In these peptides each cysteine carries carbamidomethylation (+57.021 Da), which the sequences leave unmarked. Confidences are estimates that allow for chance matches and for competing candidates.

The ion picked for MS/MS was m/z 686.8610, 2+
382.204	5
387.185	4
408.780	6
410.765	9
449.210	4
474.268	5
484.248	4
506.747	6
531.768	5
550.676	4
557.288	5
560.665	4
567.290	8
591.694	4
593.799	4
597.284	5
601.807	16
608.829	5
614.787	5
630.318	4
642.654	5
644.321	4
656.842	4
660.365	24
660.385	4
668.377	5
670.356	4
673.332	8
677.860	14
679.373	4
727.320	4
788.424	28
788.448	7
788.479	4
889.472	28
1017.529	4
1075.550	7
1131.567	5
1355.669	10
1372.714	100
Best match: LGAGGQTQSDALVR
Conf.: 99%
Chemical formula: C56H97N19O21 | Matched intensity: 63% | Cleavages seen: 7 of 13 | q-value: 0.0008 | Protein match: Peptidoglycan binding domain/FecR protein (CCNA_03435, A0A0H3CEX3) | Position in protein: 272-285 | Measured neutral mass: 1371.707 Da | Order not shown by the fragments: S9-R14
Peak identities: [(1372.714, "prec"), (889.472, "y8"), (788.424, "y7"), (660.365, "y6"), (601.807, "y12(2+)"), (677.860, "prec-H2O(2+)"), (567.290, "b7-H2O"), (1131.567, "y11"), (557.288, "y11-H2O(2+)"), (387.185, "int(SDAL)"), (630.318, "y13(2+)"), (484.248, "b6"), (1017.529, "y9")]

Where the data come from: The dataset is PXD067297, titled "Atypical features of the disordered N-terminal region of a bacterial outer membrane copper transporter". Material from Caulobacter vibrioides NA1000 was analysed. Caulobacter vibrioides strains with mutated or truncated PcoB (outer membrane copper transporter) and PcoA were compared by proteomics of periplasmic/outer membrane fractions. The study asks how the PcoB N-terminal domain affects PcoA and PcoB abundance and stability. Recorded for this sample: strain: NA1000; medium: PYE. The digestion used trypsin. The mass spectrometer used for acquisition was timsTOF Pro.